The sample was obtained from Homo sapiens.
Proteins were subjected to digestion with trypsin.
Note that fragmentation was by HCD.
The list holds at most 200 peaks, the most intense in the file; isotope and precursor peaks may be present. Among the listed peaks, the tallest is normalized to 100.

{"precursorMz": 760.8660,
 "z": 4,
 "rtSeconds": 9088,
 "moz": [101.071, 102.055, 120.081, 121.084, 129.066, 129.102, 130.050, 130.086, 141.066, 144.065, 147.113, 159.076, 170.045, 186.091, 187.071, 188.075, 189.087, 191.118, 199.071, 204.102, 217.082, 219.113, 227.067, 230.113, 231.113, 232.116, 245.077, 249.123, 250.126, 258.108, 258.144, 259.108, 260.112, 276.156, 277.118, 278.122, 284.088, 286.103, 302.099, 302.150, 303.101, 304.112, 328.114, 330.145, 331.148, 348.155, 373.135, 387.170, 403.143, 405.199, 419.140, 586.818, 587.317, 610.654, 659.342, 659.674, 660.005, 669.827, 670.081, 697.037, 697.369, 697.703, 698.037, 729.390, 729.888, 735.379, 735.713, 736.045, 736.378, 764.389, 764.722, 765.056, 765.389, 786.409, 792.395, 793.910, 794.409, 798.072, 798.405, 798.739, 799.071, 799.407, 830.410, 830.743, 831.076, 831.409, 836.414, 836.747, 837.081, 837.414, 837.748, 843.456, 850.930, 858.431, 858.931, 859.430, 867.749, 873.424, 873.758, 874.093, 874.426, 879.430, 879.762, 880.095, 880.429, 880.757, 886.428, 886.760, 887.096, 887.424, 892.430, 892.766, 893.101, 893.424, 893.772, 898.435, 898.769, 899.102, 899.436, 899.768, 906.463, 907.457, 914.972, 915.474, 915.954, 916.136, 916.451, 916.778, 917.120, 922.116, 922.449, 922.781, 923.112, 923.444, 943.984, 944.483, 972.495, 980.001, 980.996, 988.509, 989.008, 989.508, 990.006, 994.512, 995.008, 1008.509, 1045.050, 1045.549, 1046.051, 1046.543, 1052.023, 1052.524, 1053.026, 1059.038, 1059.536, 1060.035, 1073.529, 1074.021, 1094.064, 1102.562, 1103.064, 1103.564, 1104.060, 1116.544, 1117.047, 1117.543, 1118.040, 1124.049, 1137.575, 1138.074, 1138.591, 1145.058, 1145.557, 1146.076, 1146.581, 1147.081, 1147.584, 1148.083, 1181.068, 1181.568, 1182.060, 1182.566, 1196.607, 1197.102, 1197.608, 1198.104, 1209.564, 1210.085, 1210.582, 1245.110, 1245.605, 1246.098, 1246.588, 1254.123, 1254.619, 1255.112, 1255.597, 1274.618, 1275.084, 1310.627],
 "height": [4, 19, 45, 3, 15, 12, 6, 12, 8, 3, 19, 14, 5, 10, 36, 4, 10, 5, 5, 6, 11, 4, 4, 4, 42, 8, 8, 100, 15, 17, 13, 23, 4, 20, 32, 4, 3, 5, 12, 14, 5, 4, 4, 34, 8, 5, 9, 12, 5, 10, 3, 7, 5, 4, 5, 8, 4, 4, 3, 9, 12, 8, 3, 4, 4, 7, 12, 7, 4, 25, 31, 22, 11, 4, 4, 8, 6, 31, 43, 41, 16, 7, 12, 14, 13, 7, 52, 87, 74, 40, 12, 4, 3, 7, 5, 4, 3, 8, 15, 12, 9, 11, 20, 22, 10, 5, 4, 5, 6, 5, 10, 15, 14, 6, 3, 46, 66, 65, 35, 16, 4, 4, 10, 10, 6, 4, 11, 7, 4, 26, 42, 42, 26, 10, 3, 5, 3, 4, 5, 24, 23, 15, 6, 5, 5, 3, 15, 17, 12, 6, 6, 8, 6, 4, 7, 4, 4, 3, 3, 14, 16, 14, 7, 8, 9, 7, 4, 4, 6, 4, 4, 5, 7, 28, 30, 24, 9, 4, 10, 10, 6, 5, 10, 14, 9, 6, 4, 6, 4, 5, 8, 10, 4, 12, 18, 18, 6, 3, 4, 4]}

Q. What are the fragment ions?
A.
- y1 +K, 147.113
- y2 +E, 276.156
- y3 +E, 405.199
- y8, 988.509
- y9 +A, 1059.536
- y10^2+ +I, 586.818
- y12^2+ +RE, 729.390
- y13^2+ +E, 793.910
- y14^2+ +E, 858.431
- y15^2+ +L, 914.972
- y16^3+ +F, 659.342
- y17^2+ +L, 1045.050
- y17^3+, 697.037
- y18^2+ +D, 1102.562
- y18^3+, 735.379
- y19^2+ +S, 1146.076
- y19^3+, 764.389
- y20^2+ +T, 1196.607
- y20^3+, 798.072
- y21^2+ +D, 1254.123
- y21^3+, 836.414
- y23^3+ +GE, 898.435
- y24^3+ +A, 922.116
- b2 +EF, 277.118
- b3 +A, 348.155
- y1-H2O, 129.102
- y1-NH3, 130.086
- y2-H2O, 258.144
- y15-NH3^2+, 906.463
- y16-NH3^2+, 980.001
- y19-NH3^2+, 1137.575
- y21-H2O^2+, 1245.110
- y21-NH3^2+, 1245.605
- b2-H2O, 259.108
- b3-H2O, 330.145
- b4-H2O, 387.170
- a1, 102.055
- a2, 249.123
- AG internal, 129.066
- GE-CO internal, 159.076
- GE internal, 187.071
- TS internal, 189.087
- FA-CO internal, 191.118
- DT-H2O internal, 199.071
- DT internal, 217.082
- FA internal, 219.113
- ED-H2O internal, 227.067
- ED internal, 245.077
- AGE internal, 258.108
- GED-H2O internal, 284.088
- DTS-H2O internal, 286.103
- GED internal, 302.099
- DTS internal, 304.112
- AGED internal, 373.135
- GEDT internal, 403.143
- DTSD internal, 419.140
- imm. Q, 101.071
- imm. F, 120.081
- imm. F M+1, 121.084
- GE internal M+1, 188.075
- a2 M+1, 250.126
- b2-H2O M+1, 260.112
- b2 M+1, 278.122
- GED internal M+1, 303.101
- b3-H2O M+1, 331.148
- y10^2+ M+1, 587.317
- y16^3+ M+1, 659.674
- y16^3+ M+2, 660.005
- y17^3+ M+1, 697.369
- y17^3+ M+2, 697.703
- y17^3+ M+3, 698.037
- y12^2+ M+1, 729.888
- y18^3+ M+1, 735.713
- y18^3+ M+2, 736.045
- y18^3+ M+3, 736.378
- y19^3+ M+1, 764.722
- y19^3+ M+2, 765.056
- y19^3+ M+3, 765.389
- y13^2+ M+1, 794.409
- y20^3+ M+1, 798.405
- y20^3+ M+2, 798.739
- y20^3+ M+3, 799.071
- y21^3+ M+1, 836.747
- y21^3+ M+2, 837.081
- y21^3+ M+3, 837.414
- y14^2+ M+1, 858.931
- y14^2+ M+2, 859.430
- y23^3+ M+1, 898.769
- y23^3+ M+2, 899.102
- y23^3+ M+3, 899.436
- y15^2+ M+1, 915.474
- y24^3+ M+1, 922.449
- y24^3+ M+2, 922.781
- y24^3+ M+3, 923.112
- y8 M+1, 989.508
- y17^2+ M+1, 1045.549
- y17^2+ M+2, 1046.051
- y17^2+ M+3, 1046.543
- y18^2+ M+1, 1103.064
- y18^2+ M+2, 1103.564
- y18^2+ M+3, 1104.060
- y19-NH3^2+ M+1, 1138.074
- y19^2+ M+1, 1146.581
- y19^2+ M+2, 1147.081
- y19^2+ M+3, 1147.584
- y20^2+ M+1, 1197.102
- y20^2+ M+2, 1197.608
- y20^2+ M+3, 1198.104
- y21-NH3^2+ M+1, 1246.098
- y21^2+ M+1, 1254.619
- y21^2+ M+2, 1255.112

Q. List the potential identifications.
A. EFAGEDTSDLFLEEREIALRQADEEK - 99%

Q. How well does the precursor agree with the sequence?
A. Since the calculated m/z is 760.8650, the error works out to +1.3 ppm.

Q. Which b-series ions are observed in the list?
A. b2 and b3.

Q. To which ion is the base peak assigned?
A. It is a2 at m/z 249.123: the first 2 residues (EF), charge 1+, minus CO.